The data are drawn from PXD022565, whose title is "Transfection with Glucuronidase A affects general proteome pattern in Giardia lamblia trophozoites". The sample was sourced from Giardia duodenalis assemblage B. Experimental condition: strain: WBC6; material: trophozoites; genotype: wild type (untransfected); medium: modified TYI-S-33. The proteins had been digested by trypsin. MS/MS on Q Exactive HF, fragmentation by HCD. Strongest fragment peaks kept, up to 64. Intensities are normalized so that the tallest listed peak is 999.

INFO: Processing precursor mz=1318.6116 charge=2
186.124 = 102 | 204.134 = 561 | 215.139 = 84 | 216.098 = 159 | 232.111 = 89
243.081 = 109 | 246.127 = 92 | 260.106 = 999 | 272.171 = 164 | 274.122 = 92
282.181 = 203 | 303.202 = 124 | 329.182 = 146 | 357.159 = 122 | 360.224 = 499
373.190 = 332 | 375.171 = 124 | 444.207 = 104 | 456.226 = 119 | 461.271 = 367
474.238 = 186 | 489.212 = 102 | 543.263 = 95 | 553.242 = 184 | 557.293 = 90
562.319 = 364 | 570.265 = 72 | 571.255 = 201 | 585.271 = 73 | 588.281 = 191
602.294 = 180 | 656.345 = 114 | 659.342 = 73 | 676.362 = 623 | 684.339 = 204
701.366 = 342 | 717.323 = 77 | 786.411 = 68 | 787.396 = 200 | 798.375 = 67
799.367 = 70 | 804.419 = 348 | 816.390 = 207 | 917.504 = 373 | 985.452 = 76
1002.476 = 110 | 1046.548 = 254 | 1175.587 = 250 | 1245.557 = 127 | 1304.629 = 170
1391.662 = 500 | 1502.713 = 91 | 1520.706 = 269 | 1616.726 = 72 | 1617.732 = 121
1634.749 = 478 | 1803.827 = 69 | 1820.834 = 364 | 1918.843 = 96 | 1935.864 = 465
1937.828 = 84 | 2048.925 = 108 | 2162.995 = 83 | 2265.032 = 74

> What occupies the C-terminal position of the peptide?
Lysine, symbol K.

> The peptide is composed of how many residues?
Peptide length = 23 residues.

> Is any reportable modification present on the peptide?
Yes, specifically carbamidomethylation on C2.

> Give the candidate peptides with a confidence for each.
VC(+57.02)ITNLDWNESEEELQNTTGVGK (0.99)

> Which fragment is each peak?
y2 +GK 204.134, y3 +V 303.202, y4 +G 360.224, y5 +T 461.271, y6 +T 562.319, y7 +N 676.362, y8 +Q 804.419, y9 +L 917.504, y10 +E 1046.548, y11 +E 1175.587, y12 +E 1304.629, y13 +S 1391.662, y14 +E 1520.706, y15 +N 1634.749, y16 +W 1820.834, y17 +D 1935.864, y18 +L 2048.925, y19 +N 2162.995, b2 +VC(+57.02) 260.106, b3 +I 373.190, b4 +T 474.238, b5 +N 588.281, b6 +L 701.366, b7 +D 816.390, b8 +W 1002.476, b10 +NE 1245.557, y2-H2O 186.124, y7-NH3 659.342, y8-H2O 786.411, y8-NH3 787.396, y15-H2O 1616.726, y15-NH3 1617.732, y17-NH3 1918.843, b4-H2O 456.226, b5-H2O 570.265, b5-NH3 571.255, b6-NH3 684.339, b7-H2O 798.375, b7-NH3 799.367, b8-NH3 985.452, a2 232.111, internal-IT 215.139, internal-TN 216.098, internal-C(+57.02)I-CO 246.127, internal-C(+57.02)I 274.122, internal-ITN 329.182, internal-C(+57.02)IT-H2O 357.159, internal-C(+57.02)IT 375.171, internal-TNLD 444.207, internal-C(+57.02)ITN 489.212

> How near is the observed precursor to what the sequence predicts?
Computed m/z 1318.6109, giving +0.6 ppm error.

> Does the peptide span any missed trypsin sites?
Count: 0.